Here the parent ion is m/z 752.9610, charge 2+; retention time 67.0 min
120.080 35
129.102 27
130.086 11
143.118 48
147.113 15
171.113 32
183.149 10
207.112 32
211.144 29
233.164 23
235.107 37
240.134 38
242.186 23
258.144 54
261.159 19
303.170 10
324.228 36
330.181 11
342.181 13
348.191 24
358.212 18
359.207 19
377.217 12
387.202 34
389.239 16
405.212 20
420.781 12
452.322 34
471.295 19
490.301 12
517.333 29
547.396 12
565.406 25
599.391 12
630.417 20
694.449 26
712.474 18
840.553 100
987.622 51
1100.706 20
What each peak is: {"840.55": "y7", "258.14": "b3", "987.62": "y8", "143.12": "a2", "240.13": "b3-H2O", "235.11": "int(SF)", "324.23": "int(PLL)", "120.08": "imm F", "452.32": "int(PLLK)", "387.20": "b4-H2O", "207.11": "int(SF-CO)", "171.11": "b2", "211.14": "int(PL)", "517.33": "y4", "129.10": "y1-H2O", "694.45": "int(PLLKLE)", "565.41": "int(PLLKL)", "348.19": "int(LSF)", "242.19": "int(LK)", "233.16": "int(FL-CO)", "405.21": "b4", "630.42": "y5", "1100.71": "y9", "261.16": "int(FL)", "471.30": "int(LFPL)", "358.21": "int(LFP)", "389.24": "y3", "147.11": "y1", "420.78": "y7 2+", "377.22": "a4", "130.09": "y1-NH3", "330.18": "int(LSF-H2O)", "183.15": "int(PL-CO)"}
Proposed sequence: GLSFLFPLLKLEK, probability 99%
Modified residues: none; Chemical formula: C75H121N15O17; Calculated mass: 1503.9065 Da; Mass error: +0.6 ppm; Backbone bonds with an ion: 9 of 12; Protein's organism: Homo sapiens; Neutral mass: 1503.907 Da; Stretches of unproven order: G1-L2, P7-L8, L11-E12

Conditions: Taxonomy: Homo sapiens. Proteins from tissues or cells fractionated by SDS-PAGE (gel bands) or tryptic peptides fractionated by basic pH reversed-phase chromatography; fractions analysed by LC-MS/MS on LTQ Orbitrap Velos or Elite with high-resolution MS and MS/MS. Conditions of this sample: clinical group: histologically normal; time: fetal; material: heart; extract: basic reversed-phase peptide fractionation; method: basic reversed-phase fractionation, LTQ Orbitrap Elite; fraction: 02. The proteins underwent trypsin digestion. The method of fragmentation was HCD.